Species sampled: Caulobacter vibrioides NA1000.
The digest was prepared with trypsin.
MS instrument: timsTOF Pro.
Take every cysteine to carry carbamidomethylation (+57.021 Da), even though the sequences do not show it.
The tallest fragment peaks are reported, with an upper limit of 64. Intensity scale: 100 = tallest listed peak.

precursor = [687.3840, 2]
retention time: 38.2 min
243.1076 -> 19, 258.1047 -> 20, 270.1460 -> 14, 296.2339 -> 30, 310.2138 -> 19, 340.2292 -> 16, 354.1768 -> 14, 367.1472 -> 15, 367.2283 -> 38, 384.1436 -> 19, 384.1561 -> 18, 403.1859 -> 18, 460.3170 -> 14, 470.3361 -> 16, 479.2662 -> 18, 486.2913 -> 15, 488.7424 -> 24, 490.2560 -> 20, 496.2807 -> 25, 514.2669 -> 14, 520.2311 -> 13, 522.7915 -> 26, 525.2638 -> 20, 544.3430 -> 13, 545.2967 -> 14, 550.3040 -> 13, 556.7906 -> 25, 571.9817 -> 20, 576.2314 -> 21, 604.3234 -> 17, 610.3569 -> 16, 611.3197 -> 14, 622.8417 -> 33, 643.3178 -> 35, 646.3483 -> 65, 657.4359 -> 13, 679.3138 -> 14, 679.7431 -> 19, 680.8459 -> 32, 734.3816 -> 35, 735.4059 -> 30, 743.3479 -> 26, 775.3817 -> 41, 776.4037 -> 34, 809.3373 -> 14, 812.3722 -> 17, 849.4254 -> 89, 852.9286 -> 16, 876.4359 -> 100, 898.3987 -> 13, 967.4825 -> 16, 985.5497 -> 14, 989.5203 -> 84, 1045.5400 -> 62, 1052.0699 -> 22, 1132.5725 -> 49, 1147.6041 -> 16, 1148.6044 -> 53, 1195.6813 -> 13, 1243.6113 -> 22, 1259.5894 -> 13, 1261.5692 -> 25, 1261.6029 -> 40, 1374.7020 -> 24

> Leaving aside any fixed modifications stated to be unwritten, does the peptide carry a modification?
No.

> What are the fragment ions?
876.44 (y8), 989.52 (y9), 646.35 (y6), 775.38 (y7), 367.23 (b4-H2O), 258.10 (int(EAG)), 1147.60 (y11), 545.30 (y5)

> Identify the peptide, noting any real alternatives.
  ILGTLTETLEAGR: 0.99